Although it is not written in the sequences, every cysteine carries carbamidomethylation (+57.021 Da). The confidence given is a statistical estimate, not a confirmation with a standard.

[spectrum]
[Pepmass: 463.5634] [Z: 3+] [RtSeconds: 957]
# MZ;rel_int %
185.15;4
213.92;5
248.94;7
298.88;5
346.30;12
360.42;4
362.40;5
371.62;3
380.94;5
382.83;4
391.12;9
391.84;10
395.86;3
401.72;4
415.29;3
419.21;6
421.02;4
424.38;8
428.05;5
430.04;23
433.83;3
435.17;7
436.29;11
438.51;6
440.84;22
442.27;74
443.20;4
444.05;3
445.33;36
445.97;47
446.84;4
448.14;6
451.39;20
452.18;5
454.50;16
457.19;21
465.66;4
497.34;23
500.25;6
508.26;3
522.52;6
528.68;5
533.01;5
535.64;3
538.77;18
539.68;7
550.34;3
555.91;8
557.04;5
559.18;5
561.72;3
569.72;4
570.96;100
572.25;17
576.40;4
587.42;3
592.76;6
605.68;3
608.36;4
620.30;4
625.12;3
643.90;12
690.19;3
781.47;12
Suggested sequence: TM(ox)M(ox)IVGAGHIGNR
How sure: very strong, 99%
Close rivals: n/a
PTMs: oxidation on M2 and oxidation on M3 | Calculated mass: 1387.6700 Da | Intensity explained: 41% | Cleavages seen: 6 of 12 | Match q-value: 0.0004 | Protein: Phosphoglycerate dehydrogenase-like enzyme (C8U37_10180, A0A2T5IQY6) | Protein positions: 140-152 | Protein's organism: Trichococcus patagoniensis
Fragment matches:
mz,ion
346.30,y3+ +GNR
781.47,y8+
391.12,y8++
440.84,y9++ +V
497.34,y10++ +I
570.96,y11++ +M(ox)
430.04,y12+++ +M(ox)
608.36,b5+
442.27,y4-NH3+
443.20,y4-NH3+ isotope

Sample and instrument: Sample: Trichococcus patagoniensis. Protease: trypsin. Recorded with CID fragmentation (instrument: LTQ Orbitrap). Fragment m/z values are accurate only to about 0.5.